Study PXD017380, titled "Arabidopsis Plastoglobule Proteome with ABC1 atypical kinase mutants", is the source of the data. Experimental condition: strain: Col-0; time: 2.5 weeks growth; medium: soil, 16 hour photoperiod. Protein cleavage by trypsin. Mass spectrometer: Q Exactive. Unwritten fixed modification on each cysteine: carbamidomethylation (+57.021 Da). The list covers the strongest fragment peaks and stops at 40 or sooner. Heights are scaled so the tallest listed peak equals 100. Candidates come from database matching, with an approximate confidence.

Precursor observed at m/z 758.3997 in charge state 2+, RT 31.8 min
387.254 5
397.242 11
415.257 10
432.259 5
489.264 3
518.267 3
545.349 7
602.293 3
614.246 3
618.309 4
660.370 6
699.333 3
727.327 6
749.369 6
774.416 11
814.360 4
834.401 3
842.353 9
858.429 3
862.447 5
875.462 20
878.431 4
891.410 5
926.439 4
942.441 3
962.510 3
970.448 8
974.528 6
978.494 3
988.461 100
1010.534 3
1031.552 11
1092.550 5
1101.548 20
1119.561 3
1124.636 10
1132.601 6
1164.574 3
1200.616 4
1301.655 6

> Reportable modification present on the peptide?
Modifications to report: none.

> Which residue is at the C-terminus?
Residue: lysine (K).

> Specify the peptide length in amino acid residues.
It has 14 residues.

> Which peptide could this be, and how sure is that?
ITTVIPGTDENIDK
Confidence: 99%

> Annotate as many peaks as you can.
{"489.264": "y4", "618.309": "y5 +E", "891.410": "y8 +GTD", "988.461": "y9 +P", "1101.548": "y10 +I", "1200.616": "y11 +V", "1301.655": "y12 +T", "415.257": "b4", "970.448": "y9-H2O", "397.242": "b4-H2O", "614.246": "internal PGTDEN"}

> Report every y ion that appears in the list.
y4, y5, y8, y9, y10, y11 and y12.

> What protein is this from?
Acetolactate synthase small subunit 2, chloroplastic (AHASS2, Q9FFF4), residues 351 to 364 (other genes whose proteins hold it: 2).

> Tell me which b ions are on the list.
b4.

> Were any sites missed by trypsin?
No, none.